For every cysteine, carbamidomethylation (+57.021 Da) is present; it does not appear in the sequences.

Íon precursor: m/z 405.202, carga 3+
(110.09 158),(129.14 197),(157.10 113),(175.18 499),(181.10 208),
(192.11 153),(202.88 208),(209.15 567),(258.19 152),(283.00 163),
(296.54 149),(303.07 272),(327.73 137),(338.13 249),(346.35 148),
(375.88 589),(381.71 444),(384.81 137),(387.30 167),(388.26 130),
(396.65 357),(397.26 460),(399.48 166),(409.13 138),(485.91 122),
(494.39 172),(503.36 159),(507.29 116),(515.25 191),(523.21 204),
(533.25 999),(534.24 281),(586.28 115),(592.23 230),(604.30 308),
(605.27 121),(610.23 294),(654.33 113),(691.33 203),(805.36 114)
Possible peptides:
1. AHEANSAETKR (prob. 99%)
Modified residues: none; Calculated monoisotopic mass: 1212.5847 Da; Matched intensity: 69%; Cleavages seen: 8 of 10; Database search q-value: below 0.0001; Source protein: Ubiquitin carboxyl-terminal hydrolase 28 (Usp28, Q5I043); Position in protein: 126-136; Protein's organism: Mus musculus; Precursor neutral mass: 1212.584 Da
Assignments:
- y4+, 533.25
- b2+, 209.15
- y1+, 175.18
- y10+++, 381.71
- b8-H2O++, 396.65
- y5+, 604.30
- b6+, 610.23
- y4+ M+1, 534.24
- y2+ or y5++, 303.07
- b3+, 338.13
- b6-H2O+, 592.23
- a2+, 181.10
- b5+, 523.21
- y6+, 691.33
- y4-H2O+, 515.25
- y9-H2O++, 494.39
- p-H2O+++, 399.48
- y9++, 503.36
- Imm-H, 110.09
- y6++, 346.35
- b4+, 409.13
- y5+ M+1, 605.27
- y5-H2O+, 586.28
- y7+, 805.36
- y1-H2O+, 157.10

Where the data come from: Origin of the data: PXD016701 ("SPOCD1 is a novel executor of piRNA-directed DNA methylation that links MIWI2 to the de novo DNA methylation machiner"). Source organism: Mus musculus. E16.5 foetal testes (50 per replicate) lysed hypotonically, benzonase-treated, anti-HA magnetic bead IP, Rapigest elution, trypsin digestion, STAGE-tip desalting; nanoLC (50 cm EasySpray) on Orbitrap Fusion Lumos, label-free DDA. Sample conditions: material: foetal testis; time: embryonic day 16.5; genotype: Spocd1 HA-tagged (Spocd1HA/+); treatment: benzonase; extract: anti-HA immunoprecipitation. Proteolysis was carried out with trypsin. MS instrument: Orbitrap Fusion Lumos | fragmentation: HCD. Fragments were measured at unit resolution, so match them within 0.5 m/z.